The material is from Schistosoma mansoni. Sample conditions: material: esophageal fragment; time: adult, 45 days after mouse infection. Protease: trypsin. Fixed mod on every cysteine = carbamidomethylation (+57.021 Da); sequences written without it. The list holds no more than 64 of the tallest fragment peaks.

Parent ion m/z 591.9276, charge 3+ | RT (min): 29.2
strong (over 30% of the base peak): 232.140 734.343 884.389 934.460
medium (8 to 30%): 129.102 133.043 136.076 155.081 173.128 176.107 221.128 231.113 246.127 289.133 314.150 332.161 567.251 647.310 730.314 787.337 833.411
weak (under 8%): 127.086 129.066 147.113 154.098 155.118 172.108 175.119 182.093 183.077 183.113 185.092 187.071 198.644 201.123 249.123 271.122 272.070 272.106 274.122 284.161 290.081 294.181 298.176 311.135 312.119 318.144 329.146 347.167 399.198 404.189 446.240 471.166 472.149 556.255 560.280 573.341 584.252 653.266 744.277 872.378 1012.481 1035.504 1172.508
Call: QAECICKPGYYGDGR
P(correct): 0.99
Modified residues: only the fixed ones
Precursor mass error: -0.0 ppm
Intensity explained: 41%
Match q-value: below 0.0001
Neutral mass: 1772.761 Da
Residues the ladder does not order: Q1-E3, C4-I5
Labelled peaks: 133.043: immonium C(cam), 136.076: immonium Y, 172.108: a2, 175.119: y1, 182.093: b2-H2O, 183.077: b2-NH3, 232.140: y2, 311.135: b3-H2O, 312.119: b3-NH3, 318.144: internal PGY, 329.146: b3, 347.167: y3, 404.189: y4, 446.240: internal KPGY, 471.166: b4-H2O, 472.149: b4-NH3, 567.251: y5, 584.252: b5-H2O, 730.314: y6, 744.277: b6-H2O, 787.337: y7, 872.378: b7-H2O, 884.389: y8, 1012.481: y9, 1172.508: y10
Further peaks fit a co-eluting peptide: FTTVSSNVDGR/2 at m/z 591.79, with 249.123: b2, 560.280: y5, 647.310: y6, 734.343: y7, 833.411: y8, 934.460: y9, 1035.504: y10